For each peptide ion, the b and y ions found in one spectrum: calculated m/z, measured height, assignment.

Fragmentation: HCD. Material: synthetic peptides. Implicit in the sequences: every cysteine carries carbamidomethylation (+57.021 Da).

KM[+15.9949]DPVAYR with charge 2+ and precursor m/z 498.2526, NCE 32
175.119,7 = y1; 276.138,4 = b2; 303.174,3 = y5(2+); 338.182,2 = y2; 391.165,8 = b3
409.219,5 = y3; 508.288,3 = y4; 605.341,100 = y5; 658.323,1 = b6; 720.367,32 = y6
867.403,19 = y7

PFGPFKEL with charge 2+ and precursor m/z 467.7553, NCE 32
132.102,43 = y1; 245.128,65 = b2; 302.150,100 = b3; 317.184,6 = y5(2+); 389.239,51 = y3
402.208,11 = b7(2+); 536.308,10 = y4; 546.271,26 = b5; 633.361,35 = y5; 674.366,16 = b6
690.382,73 = y6; 837.451,49 = y7

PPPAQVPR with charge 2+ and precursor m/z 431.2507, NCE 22
195.113,10 = b2; 334.198,23 = y6(2+); 382.724,100 = y7(2+); 499.299,2 = y4; 570.336,2 = y5
590.330,1 = b6; 667.389,38 = y6; 764.441,10 = y7